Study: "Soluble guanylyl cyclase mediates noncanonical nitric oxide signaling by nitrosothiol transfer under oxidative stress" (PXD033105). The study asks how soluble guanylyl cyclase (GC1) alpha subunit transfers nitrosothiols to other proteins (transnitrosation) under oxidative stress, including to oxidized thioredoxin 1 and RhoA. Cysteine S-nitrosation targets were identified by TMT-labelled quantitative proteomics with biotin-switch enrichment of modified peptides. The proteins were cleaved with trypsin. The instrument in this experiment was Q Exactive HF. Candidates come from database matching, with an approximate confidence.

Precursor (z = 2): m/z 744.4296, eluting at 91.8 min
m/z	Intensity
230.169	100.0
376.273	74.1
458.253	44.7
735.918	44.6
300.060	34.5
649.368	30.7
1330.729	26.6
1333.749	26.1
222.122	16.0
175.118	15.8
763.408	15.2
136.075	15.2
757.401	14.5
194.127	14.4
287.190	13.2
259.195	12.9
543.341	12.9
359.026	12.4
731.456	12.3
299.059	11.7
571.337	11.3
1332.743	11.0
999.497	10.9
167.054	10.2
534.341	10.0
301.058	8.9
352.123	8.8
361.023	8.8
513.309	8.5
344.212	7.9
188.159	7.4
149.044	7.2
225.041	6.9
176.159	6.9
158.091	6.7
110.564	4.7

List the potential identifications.
(+229.16)-GGNLGENQIK(+229.16) [99%]

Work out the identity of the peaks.
230.17 cleaved tag | 376.27 y1 | 458.25 b3 | 735.92 prec-17^2 | 757.40 b6 | 287.19 b1 | 259.20 a1 | 543.34 a4 | 731.46 y4 | 571.34 b4 | 999.50 b8 | 344.21 b2

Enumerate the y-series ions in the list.
y1 and y4.